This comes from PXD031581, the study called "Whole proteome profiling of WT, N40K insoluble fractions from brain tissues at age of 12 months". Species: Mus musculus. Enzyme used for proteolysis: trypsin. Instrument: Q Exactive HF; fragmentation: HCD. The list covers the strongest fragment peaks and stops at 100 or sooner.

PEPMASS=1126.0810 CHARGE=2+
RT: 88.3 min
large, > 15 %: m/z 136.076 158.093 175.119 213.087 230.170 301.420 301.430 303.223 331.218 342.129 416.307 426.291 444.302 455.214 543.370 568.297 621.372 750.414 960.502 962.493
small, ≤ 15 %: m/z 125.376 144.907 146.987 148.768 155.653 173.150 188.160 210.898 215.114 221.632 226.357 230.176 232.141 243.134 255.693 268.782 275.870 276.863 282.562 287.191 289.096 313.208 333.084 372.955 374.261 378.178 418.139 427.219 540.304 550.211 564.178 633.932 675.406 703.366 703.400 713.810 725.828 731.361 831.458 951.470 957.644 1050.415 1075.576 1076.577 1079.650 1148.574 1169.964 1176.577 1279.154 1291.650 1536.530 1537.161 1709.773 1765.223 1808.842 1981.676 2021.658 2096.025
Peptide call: [TMT6plex]-TIVC[Carbamidomethyl]QESELPDELLYGR [99%]
Bonds covered: 12 of 16 | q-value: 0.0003 | Species: Mus musculus | Observed mass: 2250.147 Da | Order not fixed by the main ion series: S7-E8, P10-D11, L13-Y15
Peak labels: 136.076 [Y immonium], 158.093 [y(1)-NH3], 175.119 [y(1)], 213.087 [PD internal], 215.114 [y(2)-NH3], 230.170 [cleaved tag], 232.141 [y(2)], 243.134 [EL internal], 289.096 [C[Carbamidomethyl]Q internal], 303.223 [a(1)], 331.218 [b(1)], 342.129 [PDE internal], 378.178 [y(3)-NH3], 416.307 [a(2)], 418.139 [C[Carbamidomethyl]QE internal], 426.291 [b(2)-H2O], 427.219 [SELP internal], 444.302 [b(2)], 455.214 [ELPD internal], 543.370 [b(3)], 568.297 [PDELL internal], 621.372 [y(5)], 675.406 [a(4)], 703.400 [b(4)], 731.361 [PDELLY internal], 750.414 [y(6)], 831.458 [b(5)], 960.502 [b(6)], 962.493 [y(8)], 1075.576 [y(9)], 1076.577 [y(9) iso1], 1148.574 [a(8)], 1176.577 [b(8)], 1291.650 [y(11)]